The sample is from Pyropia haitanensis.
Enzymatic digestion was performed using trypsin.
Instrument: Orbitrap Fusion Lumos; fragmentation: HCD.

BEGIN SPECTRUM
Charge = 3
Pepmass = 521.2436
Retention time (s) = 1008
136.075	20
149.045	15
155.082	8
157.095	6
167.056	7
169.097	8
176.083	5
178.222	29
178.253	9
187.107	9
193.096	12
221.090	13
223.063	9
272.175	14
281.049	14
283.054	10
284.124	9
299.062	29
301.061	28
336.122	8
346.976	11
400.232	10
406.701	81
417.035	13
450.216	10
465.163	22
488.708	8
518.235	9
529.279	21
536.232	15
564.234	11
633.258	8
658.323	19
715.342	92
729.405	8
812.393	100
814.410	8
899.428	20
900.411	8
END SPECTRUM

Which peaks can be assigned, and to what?
136.08 immonium Y, 155.08 int(PG), 187.11 a2+, 272.18 y2+, 284.12 int(PGE), 336.12 int(DGY), 400.23 y3+, 406.70 y7++, 450.22 y8++, 465.16 int(DGYE), 529.28 y4+, 564.23 b5+, 658.32 y5+, 715.34 y6+, 812.39 y7+, 899.43 y8+

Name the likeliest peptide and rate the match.
VDGYEVSPGEEQPR
Confidence in the match: confident, 99%
Not ruled out: none

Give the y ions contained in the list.
y2, y3, y4, y5, y6, y7 and y8.

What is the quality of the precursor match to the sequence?
The computed m/z is 521.2425; the error is therefore +2.1 ppm.

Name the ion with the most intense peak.
The peak at m/z 812.393 is y7+: the last 7 residues (PGEEQPR), charge 1+.